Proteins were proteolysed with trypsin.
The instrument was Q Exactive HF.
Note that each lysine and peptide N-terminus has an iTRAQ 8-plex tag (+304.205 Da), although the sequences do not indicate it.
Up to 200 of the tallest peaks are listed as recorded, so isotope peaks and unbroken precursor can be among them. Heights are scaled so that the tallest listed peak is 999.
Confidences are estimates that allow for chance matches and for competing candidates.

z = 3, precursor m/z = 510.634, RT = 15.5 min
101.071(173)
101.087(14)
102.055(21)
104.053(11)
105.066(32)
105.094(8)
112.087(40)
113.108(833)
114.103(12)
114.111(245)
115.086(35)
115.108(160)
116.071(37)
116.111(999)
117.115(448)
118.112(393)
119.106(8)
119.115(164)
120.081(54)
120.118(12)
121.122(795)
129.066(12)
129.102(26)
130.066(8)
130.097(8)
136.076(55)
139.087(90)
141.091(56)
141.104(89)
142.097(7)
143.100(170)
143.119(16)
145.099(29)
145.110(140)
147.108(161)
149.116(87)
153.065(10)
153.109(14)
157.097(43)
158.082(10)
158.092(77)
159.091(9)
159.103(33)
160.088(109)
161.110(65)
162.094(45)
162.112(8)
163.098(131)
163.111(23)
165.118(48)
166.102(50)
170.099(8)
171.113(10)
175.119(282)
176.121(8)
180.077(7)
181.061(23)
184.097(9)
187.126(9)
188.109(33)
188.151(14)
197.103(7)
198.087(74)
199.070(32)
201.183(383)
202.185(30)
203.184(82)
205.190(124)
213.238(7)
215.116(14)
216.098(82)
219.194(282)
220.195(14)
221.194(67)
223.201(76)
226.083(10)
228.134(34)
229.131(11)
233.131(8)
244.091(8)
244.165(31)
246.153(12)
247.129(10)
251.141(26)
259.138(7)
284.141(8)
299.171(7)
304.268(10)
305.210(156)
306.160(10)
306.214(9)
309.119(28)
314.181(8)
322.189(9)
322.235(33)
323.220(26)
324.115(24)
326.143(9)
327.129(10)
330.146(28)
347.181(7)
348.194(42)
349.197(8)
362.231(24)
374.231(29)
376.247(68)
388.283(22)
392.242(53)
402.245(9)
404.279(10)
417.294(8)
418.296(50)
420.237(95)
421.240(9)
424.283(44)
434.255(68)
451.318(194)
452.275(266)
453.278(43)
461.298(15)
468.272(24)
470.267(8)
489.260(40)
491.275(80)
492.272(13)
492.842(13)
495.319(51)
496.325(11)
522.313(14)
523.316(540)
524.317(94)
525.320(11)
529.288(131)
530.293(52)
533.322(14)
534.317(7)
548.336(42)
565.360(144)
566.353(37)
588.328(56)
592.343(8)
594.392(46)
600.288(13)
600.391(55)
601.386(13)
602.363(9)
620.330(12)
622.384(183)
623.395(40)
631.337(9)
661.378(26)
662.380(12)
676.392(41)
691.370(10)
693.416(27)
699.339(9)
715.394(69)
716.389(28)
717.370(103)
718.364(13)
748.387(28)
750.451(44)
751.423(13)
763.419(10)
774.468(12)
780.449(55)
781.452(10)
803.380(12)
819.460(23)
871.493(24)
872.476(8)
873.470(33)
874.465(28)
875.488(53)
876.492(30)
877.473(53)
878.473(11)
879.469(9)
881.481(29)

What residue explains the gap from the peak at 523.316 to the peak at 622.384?
Difference 99.068, in line with valine (V) (residue mass 99.068).

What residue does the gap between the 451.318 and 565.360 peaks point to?
The gap is 114.042, which matches asparagine (N), residue mass 114.043.

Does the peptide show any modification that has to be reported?
Nope.

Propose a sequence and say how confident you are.
FAVQSQNK [very strong, 99%]

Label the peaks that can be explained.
{"101.071": "imm Q", "113.108": "reporter ion", "114.103": "reporter ion", "114.111": "reporter ion", "115.108": "reporter ion", "116.111": "reporter ion", "117.115": "reporter ion", "118.112": "reporter ion", "119.106": "reporter ion", "119.115": "reporter ion", "120.118": "reporter ion", "121.122": "reporter ion", "299.171": "int. AVQ", "305.210": "tag ion", "306.214": "tag ion iso1", "424.283": "a_1", "451.318": "y_1", "452.275": "b_1", "453.278": "b_1 iso1", "495.319": "a_2", "496.325": "a_2 iso1", "523.316": "b_2", "524.317": "b_2 iso1", "525.320": "b_2 iso2", "548.336": "y_2-NH3", "565.360": "y_2", "594.392": "a_3", "622.384": "b_3", "676.392": "y_3-NH3", "693.416": "y_3", "750.451": "b_4", "763.419": "y_4-NH3", "780.449": "y_4", "781.452": "y_4 iso1", "819.460": "b_5-H2O"}

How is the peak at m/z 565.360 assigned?
Peak at m/z 565.360, assigned y_2: the last 2 residues (NK), charge 1+.